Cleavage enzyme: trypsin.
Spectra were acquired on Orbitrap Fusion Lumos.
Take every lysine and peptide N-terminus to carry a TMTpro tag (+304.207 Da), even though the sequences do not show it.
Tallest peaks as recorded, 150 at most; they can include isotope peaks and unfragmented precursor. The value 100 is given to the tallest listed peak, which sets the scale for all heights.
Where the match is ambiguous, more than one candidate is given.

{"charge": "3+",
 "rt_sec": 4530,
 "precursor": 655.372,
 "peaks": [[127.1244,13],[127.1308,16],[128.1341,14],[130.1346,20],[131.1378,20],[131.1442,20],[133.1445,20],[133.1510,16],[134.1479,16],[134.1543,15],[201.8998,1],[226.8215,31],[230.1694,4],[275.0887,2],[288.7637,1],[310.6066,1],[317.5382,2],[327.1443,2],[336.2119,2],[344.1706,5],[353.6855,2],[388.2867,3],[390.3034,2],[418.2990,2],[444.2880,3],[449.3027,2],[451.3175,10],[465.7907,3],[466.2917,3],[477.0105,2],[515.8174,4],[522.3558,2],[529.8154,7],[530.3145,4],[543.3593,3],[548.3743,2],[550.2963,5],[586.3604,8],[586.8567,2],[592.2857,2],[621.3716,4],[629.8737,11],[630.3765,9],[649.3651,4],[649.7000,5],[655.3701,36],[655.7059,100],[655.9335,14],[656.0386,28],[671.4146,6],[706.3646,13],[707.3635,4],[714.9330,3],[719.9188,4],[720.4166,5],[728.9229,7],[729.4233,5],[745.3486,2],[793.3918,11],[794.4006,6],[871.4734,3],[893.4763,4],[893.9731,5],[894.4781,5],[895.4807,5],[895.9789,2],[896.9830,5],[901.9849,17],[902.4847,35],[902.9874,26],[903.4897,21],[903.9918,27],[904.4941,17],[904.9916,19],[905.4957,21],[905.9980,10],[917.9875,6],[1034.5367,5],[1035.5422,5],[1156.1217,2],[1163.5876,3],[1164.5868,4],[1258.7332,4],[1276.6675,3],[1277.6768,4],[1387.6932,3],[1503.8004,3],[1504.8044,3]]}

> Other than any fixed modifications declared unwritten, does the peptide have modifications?
The answer is no.

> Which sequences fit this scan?
RVQIEQLSPTFWR - secure

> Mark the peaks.
parent+++ = 655.37, reporter = 131.14, reporter = 130.13, reporter = 131.14, reporter = 133.14, reporter = 134.15, reporter = 133.15, reporter = 127.13, reporter = 134.15, reporter = 128.13, reporter = 127.12, y(5) = 706.36, y(6) = 793.39, b(8)++ = 629.87, b(8)++ isotope = 630.38, b(7)++ = 586.36, b(6)++ = 529.82, b(10)++ = 728.92, b(3)-NH3 = 671.41, y(6) isotope = 794.40, b(12)++ = 895.48, y(8) = 1034.54, y(2)-NH3 = 344.17, y(8) isotope = 1035.54, b(10)-NH3++ = 720.42, b(10)++ isotope = 729.42, parent-H2O+++ isotope = 649.70, parent-H2O+++ = 649.37, y(10) isotope = 1277.68, y(9) isotope = 1164.59, b(6)++ isotope = 530.31, y(5) isotope = 707.36, b(8) = 1258.73, b(10)-H2O++ = 719.92, b(8)-NH3++ = 621.37, b(5)++ = 465.79, b(2)-NH3 = 543.36, y(11)-NH3 = 1387.69, y(9) = 1163.59, y(12) isotope = 1504.80, b(5)++ isotope = 466.29, y(12) = 1503.80, y(10) = 1276.67, b(7)++ isotope = 586.86, y(4)-NH3 = 592.29, b(12)++ isotope = 895.98, b(3)-NH3++ = 336.21, y(5)++ = 353.69

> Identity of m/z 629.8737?
Assignment for m/z 629.8737: b(8)++, i.e. the first 8 residues (RVQIEQLS), charge 2+.

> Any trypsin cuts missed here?
1 skipped, after R1.